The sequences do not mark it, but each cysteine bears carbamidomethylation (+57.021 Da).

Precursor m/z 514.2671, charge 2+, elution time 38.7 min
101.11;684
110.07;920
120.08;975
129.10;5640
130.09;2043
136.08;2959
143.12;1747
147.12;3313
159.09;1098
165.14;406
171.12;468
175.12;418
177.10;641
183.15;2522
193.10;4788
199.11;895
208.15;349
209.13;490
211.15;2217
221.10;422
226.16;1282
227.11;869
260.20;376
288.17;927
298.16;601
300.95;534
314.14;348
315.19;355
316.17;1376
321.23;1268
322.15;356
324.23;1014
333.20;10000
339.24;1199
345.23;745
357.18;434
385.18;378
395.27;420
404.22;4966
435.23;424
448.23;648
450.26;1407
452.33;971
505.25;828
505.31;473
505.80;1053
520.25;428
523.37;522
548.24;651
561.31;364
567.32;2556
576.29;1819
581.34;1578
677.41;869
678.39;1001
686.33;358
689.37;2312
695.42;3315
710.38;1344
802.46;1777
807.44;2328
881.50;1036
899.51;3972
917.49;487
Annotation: 147.12 (y1 +K), 260.20 (y2 +L), 581.34 (y5 +SAY), 710.38 (y6 +E), 807.44 (y7 +P), 404.22 (y7^2), 221.10 (b2 +GY), 129.10 (y1-H2O), 130.09 (y1-NH3), 193.10 (a2), 314.14 (internal-PES), 322.15 (internal-SAY), 385.18 (internal-PESA), 548.24 (internal-PESAY), 101.11 (imm K), 136.08 (imm Y)
Proposed peptide: GYPESAYLK
Estimated confidence: firm, 99%
PTMs: none | Calculated monoisotopic mass: 1026.5022 Da | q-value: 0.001 | Protein's organism: Brochothrix thermosphacta | Neutral mass: 1026.520 Da

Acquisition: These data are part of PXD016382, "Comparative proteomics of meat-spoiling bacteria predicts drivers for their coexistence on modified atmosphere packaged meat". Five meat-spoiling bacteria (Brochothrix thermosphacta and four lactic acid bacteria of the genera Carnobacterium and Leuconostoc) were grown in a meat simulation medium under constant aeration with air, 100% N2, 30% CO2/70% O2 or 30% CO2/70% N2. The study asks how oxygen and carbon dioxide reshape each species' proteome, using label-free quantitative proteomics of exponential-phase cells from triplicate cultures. Conditions of this sample: material: bacterial cells; medium: meat simulation medium; time: exponential growth phase. The digesting enzyme was trypsin. Instrument: Q Exactive HF-X (fragmentation by HCD).